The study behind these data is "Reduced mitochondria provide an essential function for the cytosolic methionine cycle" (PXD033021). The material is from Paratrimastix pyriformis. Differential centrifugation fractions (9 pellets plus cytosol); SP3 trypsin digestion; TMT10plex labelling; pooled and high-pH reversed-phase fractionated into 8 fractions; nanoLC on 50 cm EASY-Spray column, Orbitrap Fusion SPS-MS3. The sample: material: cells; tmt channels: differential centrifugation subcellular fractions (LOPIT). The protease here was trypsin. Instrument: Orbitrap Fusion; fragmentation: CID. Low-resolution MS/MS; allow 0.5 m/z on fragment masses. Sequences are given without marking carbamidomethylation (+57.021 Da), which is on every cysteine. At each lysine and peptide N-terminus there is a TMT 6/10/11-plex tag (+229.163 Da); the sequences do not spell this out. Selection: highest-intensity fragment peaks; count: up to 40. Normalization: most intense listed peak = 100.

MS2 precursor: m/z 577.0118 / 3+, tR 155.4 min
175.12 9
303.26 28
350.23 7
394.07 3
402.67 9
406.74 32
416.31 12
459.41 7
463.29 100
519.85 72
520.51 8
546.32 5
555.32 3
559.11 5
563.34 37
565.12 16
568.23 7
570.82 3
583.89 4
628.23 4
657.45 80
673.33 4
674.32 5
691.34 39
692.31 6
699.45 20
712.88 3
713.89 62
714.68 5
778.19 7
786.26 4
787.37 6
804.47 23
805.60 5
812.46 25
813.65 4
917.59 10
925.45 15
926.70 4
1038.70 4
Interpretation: EPTAALLIQFLQR [0.99]
Share of listed intensity explained: 89% | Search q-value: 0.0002 | Protein match: Uncharacterized protein (PAPYR_6547, A0ABQ8UF06) | Protein positions: 34-46 | Taxon: Paratrimastix pyriformis | Neutral mass: 1728.014 Da
Fragment annotation: b7++ at 463.29 | b10++ at 657.45 | b8++ at 519.85 | b11++ at 713.89 | y5 at 691.34 | y4 at 563.34 | b6++ at 406.74 | y2 at 303.26 | b6 at 812.46 | y6 at 804.47 | b5 at 699.45 | b7 at 925.45 | y3 at 416.31 | y7 at 917.59 | y1 at 175.12 | y6++ at 402.67 | y7++ at 459.41 | b12++ at 778.19 | y5 M+1 at 692.31 | y4-NH3 at 546.32 | y5-NH3 at 674.32 | y6 M+1 at 805.60 | b8 at 1038.70 | b6 M+1 at 813.65 | y5-H2O at 673.33 | b9++ at 583.89